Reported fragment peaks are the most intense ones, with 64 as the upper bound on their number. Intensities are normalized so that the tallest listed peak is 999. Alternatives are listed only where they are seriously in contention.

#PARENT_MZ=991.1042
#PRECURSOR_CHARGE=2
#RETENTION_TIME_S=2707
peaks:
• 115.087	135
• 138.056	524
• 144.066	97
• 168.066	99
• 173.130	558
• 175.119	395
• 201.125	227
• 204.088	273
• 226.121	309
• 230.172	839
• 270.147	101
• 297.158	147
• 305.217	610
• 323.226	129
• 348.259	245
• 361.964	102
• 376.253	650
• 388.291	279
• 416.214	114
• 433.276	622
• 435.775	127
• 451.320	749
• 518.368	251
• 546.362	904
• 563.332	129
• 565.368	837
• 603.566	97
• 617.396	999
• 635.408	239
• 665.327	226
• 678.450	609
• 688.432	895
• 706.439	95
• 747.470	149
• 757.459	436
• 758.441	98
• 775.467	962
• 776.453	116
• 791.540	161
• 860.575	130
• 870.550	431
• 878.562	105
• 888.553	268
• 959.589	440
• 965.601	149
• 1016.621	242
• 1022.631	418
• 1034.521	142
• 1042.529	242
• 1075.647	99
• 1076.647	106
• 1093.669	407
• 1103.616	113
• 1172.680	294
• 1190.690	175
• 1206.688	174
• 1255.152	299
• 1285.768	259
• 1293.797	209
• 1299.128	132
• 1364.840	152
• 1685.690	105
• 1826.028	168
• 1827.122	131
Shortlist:
- (tmtpro)-AGLAASIAGSSIINK(tmtpro) (confident)
Modified residues: a TMTpro tag on the N-terminus and a TMTpro tag on K15; Intensity explained: 69%; Backbone bonds with an ion: 14 of 14; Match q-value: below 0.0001; Species: Mus musculus; Observed mass: 1980.194 Da
Marked peaks:
b4+ 617.396
b6+ 775.467
b3+ 546.362
b5+ 688.432
y2+ 565.368
y1+ 451.320
b1+ 376.253
b2+ 433.276
intact tag 305.217
y3+ 678.450
SI-CO internal 173.130
b8+ 959.589
b6-H2O+ 757.459
b7-H2O+ 870.550
y7+ 1022.631
y8+ 1093.669
b11-H2O+ 1172.680
b7+ 888.553
b12-H2O+ 1285.768
a3+ 518.368
a1+ 348.259
b9+ 1016.621
SI internal 201.125
y10+ 1293.797
b11+ 1190.690
y4+ 791.540
y11+ 1364.840
y6+ 965.601
a6+ 747.470
b10+ 1103.616
y8-NH3+ 1076.647
y5+ 878.562
y8-H2O+ 1075.647

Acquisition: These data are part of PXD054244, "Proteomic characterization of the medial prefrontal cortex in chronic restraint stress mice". In terms of species, the sample is from Mus musculus. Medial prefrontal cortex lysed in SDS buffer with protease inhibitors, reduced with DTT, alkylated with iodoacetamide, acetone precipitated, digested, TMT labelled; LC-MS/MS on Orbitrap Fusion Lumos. The sample: material: medial prefrontal cortex. The protease used was trypsin. Source instrument: Orbitrap Fusion Lumos.